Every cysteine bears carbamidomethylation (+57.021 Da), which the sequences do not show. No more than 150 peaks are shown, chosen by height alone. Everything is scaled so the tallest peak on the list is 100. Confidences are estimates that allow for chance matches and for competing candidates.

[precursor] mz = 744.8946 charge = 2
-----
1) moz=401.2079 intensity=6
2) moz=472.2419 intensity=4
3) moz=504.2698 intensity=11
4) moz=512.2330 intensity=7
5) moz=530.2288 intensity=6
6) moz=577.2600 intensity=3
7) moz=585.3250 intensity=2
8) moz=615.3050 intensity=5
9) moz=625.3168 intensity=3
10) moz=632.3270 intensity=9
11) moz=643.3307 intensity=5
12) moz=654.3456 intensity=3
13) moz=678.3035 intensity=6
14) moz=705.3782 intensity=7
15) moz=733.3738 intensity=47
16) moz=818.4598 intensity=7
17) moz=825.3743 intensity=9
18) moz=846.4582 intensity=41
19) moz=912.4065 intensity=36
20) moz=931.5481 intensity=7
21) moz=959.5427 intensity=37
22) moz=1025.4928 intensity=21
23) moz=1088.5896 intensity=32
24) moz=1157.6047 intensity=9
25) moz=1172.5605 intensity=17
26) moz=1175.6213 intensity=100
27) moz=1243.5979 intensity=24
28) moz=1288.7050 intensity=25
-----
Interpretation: AEISELITQLES(fo)K 85% or none of these 15%
Molecular formula: C64H109N15O25
Monoisotopic mass: 1487.7719 Da
Precursor error: +1.8 ppm
Bond coverage: 8 of 12
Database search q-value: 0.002
Residues the ladder does not order: A1-E2, L10-K13
Assignments:
1175.6213 y10
733.3738 y6
846.4582 y7
959.5427 y8
1088.5896 y9
1288.7050 y11
504.2698 y4
1157.6047 y10-18
632.3270 y5
512.2330 b5-18
401.2079 b4
615.3050 y5-17
643.3307 b6
472.2419 internal TQLE
625.3168 b6-18

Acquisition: The sample under study is from Arabidopsis thaliana. Sample conditions: strain: Col-0; time: 2.5 weeks growth; medium: soil, 16 hour photoperiod. Cleaved with trypsin. The instrument was Q Exactive.